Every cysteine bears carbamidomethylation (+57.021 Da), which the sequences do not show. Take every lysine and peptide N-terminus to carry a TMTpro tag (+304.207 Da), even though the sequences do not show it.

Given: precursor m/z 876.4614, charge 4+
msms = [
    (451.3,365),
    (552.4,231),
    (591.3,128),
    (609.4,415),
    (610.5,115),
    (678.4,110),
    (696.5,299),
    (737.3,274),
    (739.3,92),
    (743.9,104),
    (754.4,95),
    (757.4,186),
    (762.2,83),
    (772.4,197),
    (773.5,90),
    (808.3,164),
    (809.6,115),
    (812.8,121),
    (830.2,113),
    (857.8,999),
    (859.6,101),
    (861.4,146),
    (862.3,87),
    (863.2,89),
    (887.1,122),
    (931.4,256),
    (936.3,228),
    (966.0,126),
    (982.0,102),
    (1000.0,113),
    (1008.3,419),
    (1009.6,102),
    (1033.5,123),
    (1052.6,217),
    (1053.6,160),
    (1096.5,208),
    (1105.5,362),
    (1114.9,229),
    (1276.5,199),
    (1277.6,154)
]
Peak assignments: 451.3 y(1) +K | 552.4 y(2) +T | 609.4 y(3) +G | 696.5 y(4) +S | 809.6 y(5) +L | 757.4 b(4) | 1033.5 b(6) +LY | 1276.5 b(8) +DQ | 982.0 b(14)^2 | 1052.6 b(16)^2 +AA | 591.3 y(3)-H2O | 678.4 y(4)-H2O | 1000.0 y(17)-H2O^2 | 739.3 b(4)-H2O | 772.4 b(5)-H3PO4 | 1105.5 y(19)-NH3^2 or y(19)-H2O^2 | 610.5 y(3) M+1 | 773.5 b(5)-H3PO4 M+1 | 1277.6 b(8) M+1
Suggested sequence: S[Phospho]ATLLYDQPLQVFTAASSSSELLSGTK
Posterior probability: 0.55
Close rivals: SAT[Phospho]LLYDQPLQVFTAASSSSELLSGTK (0.25); SATLLY[Phospho]DQPLQVFTAASSSSELLSGTK (0.05)
The fragments leave the site open.
Protein match: Erbin (Erbin, Q80TH2)
Residues: 912-938

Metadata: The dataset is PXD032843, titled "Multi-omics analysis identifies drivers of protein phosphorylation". Source organism: Mus musculus. The sample: strain: Collaborative Cross strains (mixed in multiplex); material: kidney; treatment: fasted 6 hours; extract: Fe-NTA phosphopeptide enrichment; multiplexed samples: male and female mice of 58 Collaborative Cross strains plus pooled reference. The digest was prepared with Lys-C. Fragmentation: CID. Low-resolution MS/MS; allow 0.5 m/z on fragment masses.